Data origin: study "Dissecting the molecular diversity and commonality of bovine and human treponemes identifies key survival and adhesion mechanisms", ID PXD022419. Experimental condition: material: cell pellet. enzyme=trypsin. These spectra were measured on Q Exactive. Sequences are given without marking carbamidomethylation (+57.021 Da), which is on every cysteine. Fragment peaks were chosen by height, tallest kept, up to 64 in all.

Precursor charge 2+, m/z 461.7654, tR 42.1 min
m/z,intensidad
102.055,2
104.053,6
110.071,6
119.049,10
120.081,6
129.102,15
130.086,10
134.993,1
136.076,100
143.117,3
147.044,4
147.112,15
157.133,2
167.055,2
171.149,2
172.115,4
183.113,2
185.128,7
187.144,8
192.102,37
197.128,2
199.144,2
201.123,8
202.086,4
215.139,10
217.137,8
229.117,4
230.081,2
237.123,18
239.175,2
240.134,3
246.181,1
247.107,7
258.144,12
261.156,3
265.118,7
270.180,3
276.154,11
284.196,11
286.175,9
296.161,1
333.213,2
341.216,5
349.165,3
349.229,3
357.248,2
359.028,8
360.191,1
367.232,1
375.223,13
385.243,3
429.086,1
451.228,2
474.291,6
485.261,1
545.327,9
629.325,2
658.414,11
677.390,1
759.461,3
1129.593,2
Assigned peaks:
102.055 imm. E
129.102 y1-H2O
130.086 y1-NH3
136.076 imm. Y
147.112 y1
157.133 internal-LA-CO
171.149 internal-VV-CO
185.128 internal-LA
187.144 internal-TL-CO
197.128 internal-TL-H2O
199.144 internal-VV
201.123 internal-VE-CO
215.139 internal-TL
229.117 internal-VE
237.123 a2
247.107 b2-H2O
258.144 y2-H2O
265.118 b2
270.180 internal-AVV
276.154 y2
284.196 internal-LAV
286.175 internal-TLA
360.191 b3-H2O
375.223 y3
385.243 internal-TLAV
474.291 y4
545.327 y5
658.414 y6
759.461 y7
Best match: YTLAVVEK - 0.99
Modifications: none; Monoisotopic mass: 921.5171 Da; Precursor mass error: -1.0 ppm; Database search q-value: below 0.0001; Source protein: Small ribosomal subunit protein bS20 (rpsT, A0AA87NT69); Protein positions: 35-42; Stretches of unproven order: none